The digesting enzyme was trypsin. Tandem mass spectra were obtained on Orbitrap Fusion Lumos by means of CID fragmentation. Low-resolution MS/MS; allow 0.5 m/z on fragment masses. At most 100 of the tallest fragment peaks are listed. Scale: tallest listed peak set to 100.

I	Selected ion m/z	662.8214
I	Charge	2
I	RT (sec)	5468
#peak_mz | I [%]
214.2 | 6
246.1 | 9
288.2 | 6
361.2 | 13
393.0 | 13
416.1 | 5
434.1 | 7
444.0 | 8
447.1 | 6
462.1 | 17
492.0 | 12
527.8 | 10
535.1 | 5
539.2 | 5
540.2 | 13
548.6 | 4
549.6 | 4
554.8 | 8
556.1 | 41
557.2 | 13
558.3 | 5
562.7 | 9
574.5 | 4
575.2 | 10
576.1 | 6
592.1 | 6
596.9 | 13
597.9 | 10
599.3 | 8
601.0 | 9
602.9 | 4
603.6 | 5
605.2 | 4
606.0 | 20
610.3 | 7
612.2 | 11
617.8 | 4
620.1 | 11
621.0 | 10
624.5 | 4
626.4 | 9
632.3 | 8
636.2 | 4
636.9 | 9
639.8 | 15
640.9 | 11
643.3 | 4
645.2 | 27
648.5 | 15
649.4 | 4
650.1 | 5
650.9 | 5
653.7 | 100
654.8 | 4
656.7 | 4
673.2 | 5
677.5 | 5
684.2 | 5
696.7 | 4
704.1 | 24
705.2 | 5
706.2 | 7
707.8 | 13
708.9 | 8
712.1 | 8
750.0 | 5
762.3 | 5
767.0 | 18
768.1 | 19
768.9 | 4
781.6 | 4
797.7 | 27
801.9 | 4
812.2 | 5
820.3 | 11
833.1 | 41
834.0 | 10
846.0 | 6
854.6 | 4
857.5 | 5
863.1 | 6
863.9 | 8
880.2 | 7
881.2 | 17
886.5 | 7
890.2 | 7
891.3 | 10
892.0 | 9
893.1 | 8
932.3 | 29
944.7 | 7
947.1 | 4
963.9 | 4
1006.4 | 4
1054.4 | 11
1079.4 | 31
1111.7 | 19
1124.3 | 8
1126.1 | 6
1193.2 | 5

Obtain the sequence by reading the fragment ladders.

Precursor (2+) at m/z 662.8214: neutral mass 1323.628 Da.

y ions: C-terminus first, starting mass water plus a proton (19.018):
y2 361.2: +342.2 = maybe C(+125.05) + N, or R + W; order not shown
y3 462.1: +100.9 = T
y4 575.2: +113.1 = L/I
y5 704.1: +128.9 = E
y6 833.1: +129.0 = E
y7 932.3: +99.2 = V
y8 1079.4: +147.1 = F
MH+ - last y ion: 245.2 = maybe M + N; order not shown

b-ion ladder, read starting at the N-terminus, from a single proton (1.007):
b2 246.1: +245.1 = maybe M + N; order not shown
b3 393.0: +146.9 = F
b4 492.0: +99.0 = V
b6 750.0: +258.0 = possibly E + E

Putting the steps together: (245.1 Da)FVEELT(342.2 Da). This is not a full sequence. L stands for leucine or isoleucine, which have the same mass.

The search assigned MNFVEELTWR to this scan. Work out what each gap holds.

245.1 = MN (calculated 245.083)
342.2 = WR (calculated 342.180)
Peptide mass: 1323.628 Da (calculated).

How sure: 99%
Fragment matches: 246.1 b2 | 361.2 y2 | 393.0 b3 | 444.0 y3-H2O | 462.1 y3 | 492.0 b4 | 540.2 y8^2 | 575.2 y4 | 653.7 precursor-H2O^2 | 704.1 y5 | 705.2 y5 iso1 | 750.0 b6 | 833.1 y6 | 834.0 y6 iso1 | 932.3 y7 | 1079.4 y8